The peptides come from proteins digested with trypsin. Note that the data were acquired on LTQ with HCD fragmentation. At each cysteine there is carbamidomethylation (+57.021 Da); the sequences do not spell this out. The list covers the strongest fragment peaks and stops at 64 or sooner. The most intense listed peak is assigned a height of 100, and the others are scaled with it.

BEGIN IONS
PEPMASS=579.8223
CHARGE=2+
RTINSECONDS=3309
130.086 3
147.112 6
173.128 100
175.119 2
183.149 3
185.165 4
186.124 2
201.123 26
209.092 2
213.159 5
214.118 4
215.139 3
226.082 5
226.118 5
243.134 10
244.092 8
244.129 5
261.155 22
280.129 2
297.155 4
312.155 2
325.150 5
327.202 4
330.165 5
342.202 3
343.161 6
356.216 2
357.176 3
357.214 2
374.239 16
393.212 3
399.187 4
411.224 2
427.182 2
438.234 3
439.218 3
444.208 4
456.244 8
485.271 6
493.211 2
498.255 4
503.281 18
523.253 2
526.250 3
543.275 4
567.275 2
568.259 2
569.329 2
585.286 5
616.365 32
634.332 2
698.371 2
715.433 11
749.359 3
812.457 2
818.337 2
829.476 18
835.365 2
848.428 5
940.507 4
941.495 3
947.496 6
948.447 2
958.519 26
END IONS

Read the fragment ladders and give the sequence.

In neutral form, the 2+ precursor at m/z 579.8223 has a mass of 1157.630 Da.

For the y series, read from the C-terminus and start from water plus a proton (19.018):
y1 147.112: +128.094 = K
y2 261.155: +114.043 = N
y3 374.239: +113.084 = L/I
y4 503.281: +129.042 = E
y5 616.365: +113.084 = L/I
y6 715.433: +99.068 = V
y7 829.476: +114.043 = N
y8 958.519: +129.043 = E
Spacing between the final y ion and MH+: 200.12 = a gap that fits L/I + S, or T + V (order open)

b series read N-terminus first; origin at a proton (1.007):
b2 201.123: +200.116 = a gap that fits L/I + S, or T + V (order open)
b3 330.165: +129.042 = E
b4 444.208: +114.043 = N
b5 543.275: +99.067 = V

Partial sequence: [200.116]ENVLELNK. Mass does not tell L from I, so L stands for either.

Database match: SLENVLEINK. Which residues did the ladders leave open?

- SL: calculated 200.116, observed 200.116
The whole peptide comes to 1157.629 Da, against 1157.630 measured.

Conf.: 99%
Annotation: y1-NH3 130.086, y1 147.112, a2 173.128, VL-CO internal 185.165, NV-CO internal 186.124, b2 201.123, VL internal 213.159, NV internal 214.118, LE-CO internal 215.139, EN-H2O internal 226.082, LE internal 243.134, EN internal 244.092, y2-NH3 244.129, y2 261.155, b3-H2O 312.155, ENV-H2O internal 325.150, NVL internal 327.202, b3 330.165, VLE internal 342.202, ENV internal 343.161, LEI internal 356.216, LEN internal 357.176, y3-NH3 357.214, y3 374.239, b4-NH3 427.182, b4 444.208, LENV internal 456.244, y4-H2O 485.271, y4 503.281, b5-NH3 526.250, b5 543.275, y5 616.365, y6 715.433, y7-NH3 812.457, y7 829.476, y8-H2O 940.507, y8-NH3 941.495, y8 958.519